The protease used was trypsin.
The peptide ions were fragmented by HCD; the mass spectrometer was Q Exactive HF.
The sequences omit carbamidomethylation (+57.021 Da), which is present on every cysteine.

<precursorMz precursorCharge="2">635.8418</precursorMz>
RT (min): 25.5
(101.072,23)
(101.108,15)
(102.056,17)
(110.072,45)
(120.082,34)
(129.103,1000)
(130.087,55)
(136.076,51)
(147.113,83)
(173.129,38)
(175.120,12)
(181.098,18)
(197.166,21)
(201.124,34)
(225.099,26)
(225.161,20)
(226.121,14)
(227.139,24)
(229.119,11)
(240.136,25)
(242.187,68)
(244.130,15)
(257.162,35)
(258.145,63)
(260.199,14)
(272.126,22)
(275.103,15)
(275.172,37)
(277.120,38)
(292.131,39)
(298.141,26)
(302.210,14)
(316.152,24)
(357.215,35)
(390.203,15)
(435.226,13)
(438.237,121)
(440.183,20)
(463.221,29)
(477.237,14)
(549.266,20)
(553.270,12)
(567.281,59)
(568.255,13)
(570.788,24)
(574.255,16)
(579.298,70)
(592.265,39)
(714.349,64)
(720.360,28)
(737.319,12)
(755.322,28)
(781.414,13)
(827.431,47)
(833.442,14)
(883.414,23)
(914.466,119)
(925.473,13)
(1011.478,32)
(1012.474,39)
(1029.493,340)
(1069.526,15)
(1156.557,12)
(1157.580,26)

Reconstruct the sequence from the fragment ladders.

For precursor m/z 635.8418 and charge 2+: neutral mass 1269.669 Da.

y ions: C-terminus first, starting mass water plus a proton (19.018):
y1 147.113: +128.095 = K
y2 275.172: +128.059 = Q
y3 438.237: +163.065 = Y
y4 567.281: +129.044 = E
y5 714.349: +147.068 = F
y6 827.431: +113.082 = L/I
y7 914.466: +87.035 = S
y8 1029.493: +115.027 = tentatively D
y9 1157.580: +128.087 = K
From the last y ion to the intact peptide (MH+): 113.10 = L/I

Take a proton (1.007) as the start and read the b series from the N-terminus:
b2 242.187: +241.180 = a gap that fits K + L/I (order open)
b3 357.215: +115.028 = tentatively D
b 833.442: +476.227 = a stretch that the mass alone does not identify
Spacing between the final b ion and MH+ minus water: 419.22 = a stretch that the mass alone does not identify

That gives LK<115.028>SLFEYQK; these steps do not settle the rest. Leu and Ile weigh the same, so both are written L.

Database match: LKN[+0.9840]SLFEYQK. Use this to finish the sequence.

115.028: N[+0.9840], 115.027 by calculation
Calculated mass 1269.661 Da; observed 1269.669 Da.

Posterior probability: 0.99
What each peak is:
101.072,Imm-Q
101.108,Imm-K
102.056,Imm-E
120.082,Imm-F
129.103,y1-H2O
130.087,y1-NH3
136.076,Imm-Y
147.113,y1
173.129,internal SL-CO
201.124,internal SL
225.161,b2-NH3
242.187,b2
244.130,internal KN[+0.9840]
257.162,y2-H2O
258.145,y2-NH3
275.172,y2
277.120,internal FE
292.131,internal YQ
298.141,internal N[+0.9840]SL-H2O
316.152,internal N[+0.9840]SL
357.215,b3
390.203,internal LFE
438.237,y3
440.183,internal FEY
463.221,internal N[+0.9840]SLF
477.237,internal SLFE
549.266,y4-H2O
553.270,internal LFEY
567.281,y4
570.788,y9-NH3++
579.298,y9++
714.349,y5
827.431,y6
833.442,b7
914.466,y7
1011.478,y8-H2O
1012.474,y8-NH3
1029.493,y8
1157.580,y9